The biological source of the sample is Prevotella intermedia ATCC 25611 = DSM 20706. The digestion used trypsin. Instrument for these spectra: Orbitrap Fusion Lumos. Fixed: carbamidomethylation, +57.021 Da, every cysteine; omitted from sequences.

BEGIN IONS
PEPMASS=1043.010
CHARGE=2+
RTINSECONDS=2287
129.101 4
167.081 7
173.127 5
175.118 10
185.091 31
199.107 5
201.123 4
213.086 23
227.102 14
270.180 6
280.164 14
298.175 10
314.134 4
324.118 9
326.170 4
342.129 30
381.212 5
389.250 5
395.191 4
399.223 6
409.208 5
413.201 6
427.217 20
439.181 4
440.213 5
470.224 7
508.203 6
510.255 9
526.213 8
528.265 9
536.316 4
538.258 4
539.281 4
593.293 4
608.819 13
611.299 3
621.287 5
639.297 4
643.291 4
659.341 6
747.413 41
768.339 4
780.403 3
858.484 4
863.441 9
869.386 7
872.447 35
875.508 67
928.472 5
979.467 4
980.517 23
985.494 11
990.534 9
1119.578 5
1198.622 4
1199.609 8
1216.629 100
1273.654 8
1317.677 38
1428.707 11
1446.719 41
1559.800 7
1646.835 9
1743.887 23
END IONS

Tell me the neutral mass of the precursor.
(m/z − 1.00728) × 2 = 2084.005 Da.

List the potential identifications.
DPEPSIETPEDKPNFTLR
ID confidence: 99%
Alternatives: -

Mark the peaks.
y1 175.118, y3 389.250, y4 536.316, y6 747.413, y7 875.508, y8 990.534, y9 1119.578, y10 1216.629, y10^2 608.819, y11 1317.677, y11^2 659.341, y12 1446.719, y13 1559.800, y13^2 780.403, y14 1646.835, y15 1743.887, y15^2 872.447, y17^2 985.494, b2 213.086, b3 342.129, b4 439.181, b5 526.213, b6 639.297, b7 768.339, b8 869.386, y7-NH3 858.484, y10-H2O 1198.622, y10-NH3 1199.609, y12-H2O 1428.707, y15-H2O^2 863.441, b3-H2O 324.118, b5-H2O 508.203, b6-H2O 621.287, a2 185.091, a3 314.134, a6 611.299, SI-CO internal 173.127, TP internal 199.107, SI internal 201.123, PE internal 227.102, PSI-H2O internal 280.164, PSI internal 298.175, EPSI internal 427.217, PEDK internal 470.224, PSIET internal 528.265

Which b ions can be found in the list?
b2, b3, b4, b5, b6, b7 and b8.

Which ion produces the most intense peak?
m/z 1216.629 is labelled y10, which refers to the last 10 residues (PEDKPNFTLR), charge 1+.